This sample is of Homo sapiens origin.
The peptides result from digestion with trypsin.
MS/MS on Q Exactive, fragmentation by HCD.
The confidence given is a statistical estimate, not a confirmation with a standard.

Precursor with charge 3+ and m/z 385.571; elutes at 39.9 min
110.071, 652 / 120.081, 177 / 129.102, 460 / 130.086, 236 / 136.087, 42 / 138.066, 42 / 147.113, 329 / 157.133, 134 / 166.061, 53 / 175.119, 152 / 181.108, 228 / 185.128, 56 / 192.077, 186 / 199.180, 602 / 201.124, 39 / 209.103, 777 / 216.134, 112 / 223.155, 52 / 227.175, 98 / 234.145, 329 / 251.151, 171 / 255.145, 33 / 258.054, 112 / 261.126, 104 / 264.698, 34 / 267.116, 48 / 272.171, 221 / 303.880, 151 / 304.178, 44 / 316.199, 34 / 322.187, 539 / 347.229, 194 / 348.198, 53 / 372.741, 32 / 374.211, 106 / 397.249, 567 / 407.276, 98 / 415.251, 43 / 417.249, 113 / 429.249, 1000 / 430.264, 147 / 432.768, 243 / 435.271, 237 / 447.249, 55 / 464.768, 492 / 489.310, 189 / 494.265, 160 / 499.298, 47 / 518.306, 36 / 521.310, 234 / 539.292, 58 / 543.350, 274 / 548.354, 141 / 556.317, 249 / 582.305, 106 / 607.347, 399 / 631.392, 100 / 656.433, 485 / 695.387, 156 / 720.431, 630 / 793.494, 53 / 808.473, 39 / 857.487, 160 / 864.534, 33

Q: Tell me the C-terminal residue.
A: Lysine [K].

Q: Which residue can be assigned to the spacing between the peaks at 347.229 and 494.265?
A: The match is methionine (M) with oxidation: gap 147.036, residue mass 147.035.

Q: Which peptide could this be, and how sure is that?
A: LLAHLLM[+15.9949]LSK
Match confidence: 99%

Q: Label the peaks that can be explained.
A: y(7)^2+ at 429.249 | internal-AH at 209.103 | immonium H at 110.071 | y(6) at 720.431 | a(2) at 199.180 | y(7)-CH4SO^2+ at 397.249 | internal-LAH at 322.187 | y(8)^2+ at 464.768 | y(6)-CH4SO at 656.433 | y(1)-H2O at 129.102 | y(5) at 607.347 | y(1) at 147.113 | y(2) at 234.145 | y(5)-CH4SO at 543.350 | y(8)-CH4SO^2+ at 432.768 | b(4) at 435.271 | y(1)-NH3 at 130.086 | y(9)^2+ at 521.310 | internal-AH-CO at 181.108 | y(3) at 347.229 | y(9)-CH4SO^2+ at 489.310 | internal-HL at 251.151 | y(4) at 494.265 | y(7) at 857.487 | y(4)-CH4SO at 430.264 | b(5) at 548.354 | internal-LA-CO at 157.133 | y(2)-H2O at 216.134 | internal-LLM[+15.9949] at 374.211 | internal-LM[+15.9949] at 261.126 | b(2) at 227.175 | a(4) at 407.276 | internal-LA at 185.128 | y(7)-CH4SO at 793.494 | internal-HL-CO at 223.155 | y(5)^2+ at 304.178 | b(7) at 808.473 | internal-LS at 201.124 | y(8)-CH4SO at 864.534

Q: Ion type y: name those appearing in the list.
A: y1, y2, y3, y4, y5, y6, y7, y8 and y9.

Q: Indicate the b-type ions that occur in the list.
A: b2, b4, b5 and b7.

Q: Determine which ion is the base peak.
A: The annotation at m/z 429.249 is y(7)^2+, which stands for the last 7 residues (HLLMLSK), charge 2+.

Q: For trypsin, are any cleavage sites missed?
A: No missed sites.